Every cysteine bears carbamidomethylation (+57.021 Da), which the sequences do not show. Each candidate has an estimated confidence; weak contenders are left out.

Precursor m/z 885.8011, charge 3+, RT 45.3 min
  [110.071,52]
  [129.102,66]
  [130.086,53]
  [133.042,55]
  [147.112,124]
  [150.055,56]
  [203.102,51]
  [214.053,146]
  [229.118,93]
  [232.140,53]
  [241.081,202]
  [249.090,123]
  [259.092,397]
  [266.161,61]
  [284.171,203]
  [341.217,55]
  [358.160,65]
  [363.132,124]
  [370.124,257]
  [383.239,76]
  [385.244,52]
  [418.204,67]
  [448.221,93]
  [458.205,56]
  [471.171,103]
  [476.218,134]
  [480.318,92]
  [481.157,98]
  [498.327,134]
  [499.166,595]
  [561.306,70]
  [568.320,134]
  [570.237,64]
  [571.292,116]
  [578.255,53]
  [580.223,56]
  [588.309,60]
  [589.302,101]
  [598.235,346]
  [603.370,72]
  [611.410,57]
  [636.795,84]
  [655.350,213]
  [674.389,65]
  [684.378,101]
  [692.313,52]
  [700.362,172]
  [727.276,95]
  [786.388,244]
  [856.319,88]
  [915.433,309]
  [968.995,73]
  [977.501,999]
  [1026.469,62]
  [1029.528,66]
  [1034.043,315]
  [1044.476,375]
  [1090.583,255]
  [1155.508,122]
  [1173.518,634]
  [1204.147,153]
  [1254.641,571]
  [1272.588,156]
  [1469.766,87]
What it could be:
#1 TM[Oxidation]GGILLPSTAQSKPQGGEVVAVGEGR - 0.90
PTMs: oxidation on M2 | Molecular formula: C112H191N33O39S | Share of listed intensity explained: 36% | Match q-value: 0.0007
Interpreted peaks:
977.501 → y20++
1254.641 → y13+
1034.043 → y21++
1090.583 → y22++
1204.147 → y25++
476.218 → b5+
363.132 → b4+
249.090 → b2+
571.292 → b6-H2O+
589.302 → b6+
684.378 → b7-H2O+
448.221 → a5+
1469.766 → y15+
968.995 → y20-NH3++
561.306 → a6+
418.204 → y4+
1029.528 → y11+
588.309 → y6+
458.205 → b5-H2O+
341.217 → internal-GGIL
232.140 → y2+

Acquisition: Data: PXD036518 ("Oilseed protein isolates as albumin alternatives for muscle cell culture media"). The sample: organism: Brassica napus; material: rapeseed protein isolate; extract: alkaline extraction, acid precipitation, soluble at pH 7.2, ultrafiltration 3 kDa. Digested with trypsin. Instrument: Orbitrap Exploris 480, HCD.